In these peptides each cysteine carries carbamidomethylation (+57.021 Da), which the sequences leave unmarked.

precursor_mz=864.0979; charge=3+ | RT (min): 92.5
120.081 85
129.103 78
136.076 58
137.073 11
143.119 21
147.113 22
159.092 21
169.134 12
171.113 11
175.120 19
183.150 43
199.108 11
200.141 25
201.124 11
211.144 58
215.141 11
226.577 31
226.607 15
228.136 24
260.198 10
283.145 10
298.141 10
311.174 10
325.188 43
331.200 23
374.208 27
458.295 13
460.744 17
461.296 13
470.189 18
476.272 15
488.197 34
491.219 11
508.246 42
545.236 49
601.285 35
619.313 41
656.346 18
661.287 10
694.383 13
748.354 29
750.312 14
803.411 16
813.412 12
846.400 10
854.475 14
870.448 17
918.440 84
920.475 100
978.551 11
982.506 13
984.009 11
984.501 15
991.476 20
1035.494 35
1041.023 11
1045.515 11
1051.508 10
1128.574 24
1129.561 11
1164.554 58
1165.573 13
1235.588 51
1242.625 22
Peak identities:
mz,ion
120.08,immonium F
129.10,y1-H2O+
136.08,immonium Y
147.11,y1+
183.15,a2+
200.14,internal-LN-CO
211.14,b2+
228.14,internal-LN
260.20,y2+
298.14,internal-PEA
325.19,internal-PLN
374.21,b3+
460.74,y8++
476.27,y4+
545.24,internal-PGGAFD
656.35,b7+
661.29,internal-PEAFSE
694.38,y6+
803.41,b8+
918.44,b9+
920.48,y8+
1035.49,y9+
1051.51,y20-H2O++
1128.57,b11+
1164.55,y10+
1235.59,y11+
1242.63,b12+
Interpretation: PLYPGGAFDPLNLAEDPEAFSELK (confidence 0.99)
Calculated mass: 2589.2639 Da
Mass error: +3.1 ppm
Intensity explained: 61%
Bond coverage: 15 of 23

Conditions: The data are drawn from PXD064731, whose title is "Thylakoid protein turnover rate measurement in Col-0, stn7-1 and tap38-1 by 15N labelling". Sample: Arabidopsis thaliana. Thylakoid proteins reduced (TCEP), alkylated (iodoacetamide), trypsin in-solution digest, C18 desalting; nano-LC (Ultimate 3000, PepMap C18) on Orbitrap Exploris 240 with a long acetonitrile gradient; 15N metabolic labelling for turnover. Sample details: strain: Col-0; genotype: wild type; treatment: 15N metabolic labelling. Proteins were cut into peptides with trypsin. Note that the data were acquired on Orbitrap Exploris 240 with HCD fragmentation.